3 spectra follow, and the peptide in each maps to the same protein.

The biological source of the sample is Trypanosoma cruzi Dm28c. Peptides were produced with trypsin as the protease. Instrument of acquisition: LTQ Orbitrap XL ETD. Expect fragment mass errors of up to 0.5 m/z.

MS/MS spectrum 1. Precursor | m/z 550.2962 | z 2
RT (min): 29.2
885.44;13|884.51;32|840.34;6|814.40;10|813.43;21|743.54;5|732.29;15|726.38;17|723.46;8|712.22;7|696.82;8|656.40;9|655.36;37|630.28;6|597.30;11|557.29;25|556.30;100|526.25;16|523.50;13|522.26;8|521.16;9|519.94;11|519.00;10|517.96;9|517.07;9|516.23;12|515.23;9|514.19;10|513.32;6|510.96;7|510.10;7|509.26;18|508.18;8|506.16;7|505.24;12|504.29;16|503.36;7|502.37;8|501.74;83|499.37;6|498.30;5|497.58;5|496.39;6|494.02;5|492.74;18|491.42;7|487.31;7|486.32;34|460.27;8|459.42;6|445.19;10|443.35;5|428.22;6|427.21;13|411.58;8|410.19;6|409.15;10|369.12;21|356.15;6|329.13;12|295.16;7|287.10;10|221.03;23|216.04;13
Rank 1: SQASAVPQGVR, 99%
Assigned peaks:
y5 556.30
y6 655.36
y9 884.51
y5 isotope 557.29
y8 813.43
y7 726.38
b6-18 526.25
b5-18 427.21
y9 isotope 885.44
b2 216.04
a6 516.23
b5 445.19
b3 287.10
y8 isotope 814.40
y6 isotope 656.40
b4-18 356.15

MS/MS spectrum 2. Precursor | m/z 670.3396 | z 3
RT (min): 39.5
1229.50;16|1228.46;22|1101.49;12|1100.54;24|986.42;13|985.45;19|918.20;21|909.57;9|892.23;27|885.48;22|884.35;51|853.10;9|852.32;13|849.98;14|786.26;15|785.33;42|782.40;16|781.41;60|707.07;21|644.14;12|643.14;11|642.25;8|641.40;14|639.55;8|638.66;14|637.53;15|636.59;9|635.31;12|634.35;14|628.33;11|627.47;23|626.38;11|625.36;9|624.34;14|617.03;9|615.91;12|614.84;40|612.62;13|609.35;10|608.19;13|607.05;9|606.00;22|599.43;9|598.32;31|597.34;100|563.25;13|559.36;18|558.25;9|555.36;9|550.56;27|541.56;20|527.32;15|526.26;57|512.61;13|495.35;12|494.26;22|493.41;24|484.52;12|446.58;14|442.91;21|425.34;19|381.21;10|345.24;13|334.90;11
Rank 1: ARPESEDVTDQLAATHIR, 99%
Assigned peaks:
y5 597.34
y7 781.41
y4 526.26
b8 884.35
b7 785.33
b11^2 614.84
y5 isotope 598.32
b9^2 493.41
b10 1100.54
b8 isotope 885.48
b11 1228.46
b13^2 707.07
b8^2 442.91
b17^2 918.20
b9 985.45
y3 425.34
b11 isotope 1229.50
y7 isotope 782.40
y4 isotope 527.32
b7 isotope 786.26
b9 isotope 986.42
y10^2 563.25
b10 isotope 1101.49
y8 909.57

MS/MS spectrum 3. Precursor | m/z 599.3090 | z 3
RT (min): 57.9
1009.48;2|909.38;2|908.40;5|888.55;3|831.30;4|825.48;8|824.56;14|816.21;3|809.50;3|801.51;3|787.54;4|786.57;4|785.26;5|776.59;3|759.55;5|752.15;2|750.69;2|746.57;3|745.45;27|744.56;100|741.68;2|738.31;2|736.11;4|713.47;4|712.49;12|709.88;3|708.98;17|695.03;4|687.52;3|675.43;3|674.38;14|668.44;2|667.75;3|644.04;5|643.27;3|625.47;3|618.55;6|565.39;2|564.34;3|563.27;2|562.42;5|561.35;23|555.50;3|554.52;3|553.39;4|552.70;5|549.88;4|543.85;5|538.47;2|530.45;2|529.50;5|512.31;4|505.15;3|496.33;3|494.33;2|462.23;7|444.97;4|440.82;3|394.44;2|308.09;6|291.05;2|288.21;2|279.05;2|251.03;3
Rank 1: DYEGKDTVTLLVWEK, 99%
Assigned peaks:
y4 561.35
y5 674.38
y3 462.23
y4 isotope 562.42
y13^2 759.55
b8 908.40
y6 787.54
y12^2 695.03
y7 888.55
y5 isotope 675.43
y8^2 494.33
b9 1009.48
b8 isotope 909.38
b2 279.05

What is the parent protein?
Retrotransposon hot spot (RHS) protein (TCDM_12050, V5AYV3).

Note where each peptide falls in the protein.
SQASAVPQGVR (15-25), ARPESEDVTDQLAATHIR (29-46), DYEGKDTVTLLVWEK (143-157).

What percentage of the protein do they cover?
44 of 264 residues covered (17%).